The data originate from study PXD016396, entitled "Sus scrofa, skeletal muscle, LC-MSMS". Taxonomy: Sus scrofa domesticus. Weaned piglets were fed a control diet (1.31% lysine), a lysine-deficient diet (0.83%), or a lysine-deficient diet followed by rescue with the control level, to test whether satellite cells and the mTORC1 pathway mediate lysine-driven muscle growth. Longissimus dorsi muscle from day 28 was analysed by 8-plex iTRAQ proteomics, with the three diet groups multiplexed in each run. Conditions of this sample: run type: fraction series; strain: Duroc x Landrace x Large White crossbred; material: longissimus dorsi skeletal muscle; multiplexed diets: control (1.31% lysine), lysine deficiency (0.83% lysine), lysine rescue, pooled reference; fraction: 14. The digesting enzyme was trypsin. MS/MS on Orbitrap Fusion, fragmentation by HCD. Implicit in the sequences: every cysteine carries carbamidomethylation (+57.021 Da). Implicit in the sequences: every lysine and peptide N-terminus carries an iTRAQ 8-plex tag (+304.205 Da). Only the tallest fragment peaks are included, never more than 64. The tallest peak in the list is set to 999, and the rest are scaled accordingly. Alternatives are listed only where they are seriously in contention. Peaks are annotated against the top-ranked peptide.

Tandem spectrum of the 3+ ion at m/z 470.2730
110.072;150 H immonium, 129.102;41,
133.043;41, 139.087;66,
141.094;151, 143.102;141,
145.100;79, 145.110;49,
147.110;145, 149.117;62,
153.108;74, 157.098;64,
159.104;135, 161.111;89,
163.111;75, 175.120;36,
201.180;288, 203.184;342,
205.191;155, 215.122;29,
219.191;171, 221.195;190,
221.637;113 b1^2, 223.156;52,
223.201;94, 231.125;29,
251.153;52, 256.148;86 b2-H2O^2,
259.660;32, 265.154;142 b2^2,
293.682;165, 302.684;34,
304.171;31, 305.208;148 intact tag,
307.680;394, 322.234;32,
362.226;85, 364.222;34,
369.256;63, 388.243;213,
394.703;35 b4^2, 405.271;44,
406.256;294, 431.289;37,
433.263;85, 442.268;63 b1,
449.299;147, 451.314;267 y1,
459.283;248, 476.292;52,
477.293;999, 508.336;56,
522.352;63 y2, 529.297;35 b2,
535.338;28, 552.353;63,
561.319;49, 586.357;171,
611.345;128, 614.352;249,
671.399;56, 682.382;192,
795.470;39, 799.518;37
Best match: HSMQVAK
Certainty: tentative
Other candidates: none in contention